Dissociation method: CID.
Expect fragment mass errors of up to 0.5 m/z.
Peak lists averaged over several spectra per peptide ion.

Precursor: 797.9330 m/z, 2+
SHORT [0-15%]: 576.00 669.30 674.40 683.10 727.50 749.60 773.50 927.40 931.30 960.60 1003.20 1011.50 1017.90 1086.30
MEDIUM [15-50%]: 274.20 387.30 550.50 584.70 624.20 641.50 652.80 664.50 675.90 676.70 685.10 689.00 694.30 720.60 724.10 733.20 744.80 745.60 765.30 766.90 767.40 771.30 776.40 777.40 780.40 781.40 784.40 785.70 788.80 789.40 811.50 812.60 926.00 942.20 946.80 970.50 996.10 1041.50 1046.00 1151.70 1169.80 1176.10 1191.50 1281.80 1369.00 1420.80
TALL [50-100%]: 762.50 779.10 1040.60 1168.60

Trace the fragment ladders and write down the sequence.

Precursor at m/z 797.9330 and 2+, hence neutral mass 1593.851 Da.

Beginning at water plus a proton (19.018), read the y ions from the C-terminus:
y2 274.20: +255.18 = perhaps R + V (order unknown)
y3 387.30: +113.10 = L/I
y4 550.50: +163.20 = Y
y5 664.50: +114.00 = N
y6 811.50: +147.00 = F
y8 1040.60: +229.10 = perhaps D + N, or K/Q + T (order unknown)
y9 1168.60: +128.00 = K/Q
y10 1281.80: +113.20 = L/I
Last y ion to whole peptide (MH+): 313.06 = a gap (residues unknown)

The b ions, taken from the N-terminus, build up from a proton (1.007):
b ion 669.30: +668.29 = a gap (residues unknown)
b ion 784.40: +115.10 = D
b ion 1420.80: +636.40 = a gap (residues unknown)
Step from the final b ion to the whole peptide (MH+ - H2O): 156.05 = R

The complement of y 1040.60 lies 114.03 from b 669.30: N
The complement of y 274.20 lies 99.13 from b 1420.80: V

What the steps support is <313.06>L(K/Q)NDFNYLVR; they leave the rest open. L stands for leucine or isoleucine, which have the same mass.

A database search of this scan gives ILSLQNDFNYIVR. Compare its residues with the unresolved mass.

ILS accounts for the 313.06 gap (calc. 313.200).
The whole peptide comes to 1593.851 Da, against 1593.851 measured.

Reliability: secure
Peak labels: {"1040.60": "y8", "1168.60": "y9", "664.50": "y5", "788.80": "prec-H2O²⁺", "685.10": "y11²⁺", "584.70": "y9²⁺", "1420.80": "b12", "387.30": "y3", "550.50": "y4", "811.50": "y6", "1041.50": "y8 isotope", "767.40": "b7-NH3", "784.40": "b7", "1281.80": "y10", "812.60": "y6 isotope", "274.20": "y2", "669.30": "b6"}